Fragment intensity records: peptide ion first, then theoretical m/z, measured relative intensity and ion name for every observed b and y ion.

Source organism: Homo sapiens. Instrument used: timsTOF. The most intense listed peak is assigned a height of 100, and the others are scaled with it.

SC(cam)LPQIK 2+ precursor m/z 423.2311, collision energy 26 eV
248.070 : 50 (b2)
260.197 : 39 (y2)
361.154 : 43 (b3)
388.255 : 35 (y3)
458.207 : 40 (b4)
485.308 : 100 (y4)
598.392 : 74 (y5)
699.349 : 30 (b6)
758.423 : 48 (y6)

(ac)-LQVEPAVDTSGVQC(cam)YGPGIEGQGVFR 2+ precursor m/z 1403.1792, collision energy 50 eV
383.229 : 44 (b3)
478.277 : 100 (y4)
512.271 : 36 (b4)
606.336 : 54 (y5)
663.357 : 54 (y6)
779.430 : 60 (b7)
792.400 : 52 (y7)
894.457 : 51 (b8)
905.484 : 31 (y8)
962.505 : 60 (y9)
1059.558 : 65 (y10)
1116.580 : 60 (y11)
1139.558 : 33 (b11)
1238.626 : 69 (b12)
1366.685 : 39 (b13)
1439.674 : 43 (y13)

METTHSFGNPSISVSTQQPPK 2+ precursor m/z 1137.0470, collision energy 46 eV
341.218 : 63 (y3)
600.245 : 45 (b5)
785.415 : 36 (y7)
971.516 : 100 (y9)
1005.409 : 36 (b9)
1268.684 : 33 (y12)
1382.727 : 26 (y13)

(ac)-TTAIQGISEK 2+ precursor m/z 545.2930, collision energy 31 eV
276.155 : 12 (y2)
316.150 : 15 (b3)
533.293 : 22 (y5)
614.314 : 22 (b6)
661.352 : 19 (y6)
727.398 : 15 (b7)
774.436 : 6 (y7)
814.430 : 100 (b8)
845.473 : 10 (y8)
943.473 : 10 (b9)
946.520 : 9 (y9)

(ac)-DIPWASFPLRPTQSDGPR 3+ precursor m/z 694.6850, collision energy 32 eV
266.130 : 38 (y5++)
429.209 : 100 (y8++)
563.802 : 49 (y10++)
613.322 : 11 (b10++)
857.411 : 41 (y8)
859.398 : 35 (b7)
954.468 : 47 (b17++)
956.451 : 20 (b8)
1013.512 : 27 (y9)
1126.596 : 38 (y10)
1225.636 : 21 (b10)

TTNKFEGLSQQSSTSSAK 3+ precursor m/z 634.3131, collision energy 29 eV
305.182 : 28 (y3)
392.214 : 24 (y4)
398.196 : 51 (y8++)
446.232 : 27 (b8++)
462.225 : 34 (y9++)
489.748 : 44 (b9++)
493.262 : 38 (y5)
505.741 : 34 (y10++)
553.777 : 43 (b10++)
562.283 : 100 (y11++)
580.294 : 25 (y6)
592.309 : 14 (b5)
617.807 : 42 (b11++)
661.323 : 37 (b12++)
667.326 : 27 (y7)
721.352 : 21 (b6)
778.373 : 30 (b7)
792.897 : 37 (y15++)
795.384 : 29 (y8)
842.395 : 19 (b16++)
849.918 : 35 (y16++)
891.457 : 23 (b8)
923.443 : 32 (y9)
978.489 : 15 (b9)
1010.475 : 19 (y10)
1106.548 : 19 (b10)

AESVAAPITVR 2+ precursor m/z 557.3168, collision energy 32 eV
201.087 : 17 (b2)
288.119 : 70 (b3)
375.235 : 40 (y3)
458.225 : 18 (b5)
529.262 : 21 (b6)
585.372 : 95 (y5)
656.409 : 83 (y6)
727.446 : 100 (y7)
826.515 : 23 (y8)
913.547 : 28 (y9)
1042.589 : 38 (y10)

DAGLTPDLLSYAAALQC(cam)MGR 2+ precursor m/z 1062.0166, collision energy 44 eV
357.177 : 66 (b4)
458.225 : 68 (b5)
523.212 : 56 (y4)
651.270 : 60 (y5)
764.354 : 55 (y6)
783.388 : 47 (b8)
835.391 : 59 (y7)
896.472 : 60 (b9)
906.428 : 39 (y8)
977.466 : 25 (y9)
983.504 : 56 (b10)
1217.605 : 60 (b12)
1227.561 : 100 (y11)
1600.822 : 47 (b16)
1665.809 : 44 (y15)

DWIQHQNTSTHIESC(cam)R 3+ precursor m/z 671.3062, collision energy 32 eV
401.187 : 100 (y6++)
422.182 : 32 (y3)
451.711 : 97 (y7++)
664.308 : 77 (y5)
674.805 : 80 (b11++)
735.331 : 90 (y12++)
799.360 : 64 (y13++)
855.902 : 71 (y14++)
902.415 : 67 (y7)
989.447 : 43 (y8)
1023.464 : 33 (b8)
1211.544 : 49 (b10)
1332.596 : 98 (y11)

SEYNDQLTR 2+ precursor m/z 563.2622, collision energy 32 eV
217.082 : 11 (b2)
276.167 : 25 (y2)
380.145 : 23 (b3)
389.251 : 29 (y3)
494.188 : 9 (b4)
517.309 : 30 (y4)
609.215 : 22 (b5)
632.336 : 70 (y5)
737.274 : 13 (b6)
746.379 : 100 (y6)
850.358 : 12 (b7)
909.442 : 71 (y7)
1038.485 : 12 (y8)

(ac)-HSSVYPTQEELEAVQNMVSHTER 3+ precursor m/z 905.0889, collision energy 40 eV
304.162 : 47 (y2)
315.154 : 74 (y5++)
354.141 : 57 (b3)
405.209 : 28 (y3)
453.209 : 82 (b4)
536.241 : 71 (b9++)
542.268 : 71 (y4)
616.273 : 93 (b5)
629.300 : 35 (y5)
657.304 : 80 (b11++)
721.825 : 66 (b12++)
728.369 : 86 (y6)
757.344 : 44 (b13++)
757.375 : 63 (y13++)
814.373 : 28 (b7)
859.409 : 60 (y7)
886.418 : 98 (y15++)
927.929 : 95 (b16++)
942.432 : 36 (b8)
973.452 : 35 (y8)
993.449 : 24 (b17++)
1049.497 : 90 (y18++)
1101.511 : 30 (y9)
1131.029 : 47 (y19++)
1155.029 : 68 (b20++)
1180.563 : 61 (y20++)
1200.579 : 29 (y10)
1267.595 : 100 (y22++)
1270.074 : 33 (b22++)
1271.616 : 36 (y11)
1513.681 : 26 (b13)

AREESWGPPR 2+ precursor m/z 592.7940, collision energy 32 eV
228.146 : 35 (b2)
369.224 : 65 (y3)
426.246 : 100 (y4)
486.231 : 46 (b4)
612.325 : 27 (y5)
699.357 : 60 (y6)
759.342 : 40 (b6)
816.363 : 65 (b7)
828.400 : 67 (y7)
957.442 : 65 (y8)
1010.469 : 23 (b9)

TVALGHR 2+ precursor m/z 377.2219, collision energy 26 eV
272.160 : 65 (b3)
312.178 : 59 (y2)
369.199 : 100 (y3)
482.283 : 32 (y4)
553.320 : 71 (y5)
652.389 : 44 (y6)

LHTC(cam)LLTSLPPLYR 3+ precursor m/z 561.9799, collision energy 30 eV
323.190 : 23 (y5++)
352.198 : 15 (b3)
451.266 : 21 (y3)
512.229 : 34 (b4)
530.313 : 12 (y9++)
548.319 : 37 (y4)
568.810 : 18 (b10++)
625.313 : 44 (b5)
645.372 : 100 (y5)
738.397 : 13 (b6)
758.456 : 17 (y6)
839.444 : 9 (b7)
845.488 : 19 (y7)
926.476 : 11 (b8)
946.536 : 21 (y8)
1039.560 : 16 (b9)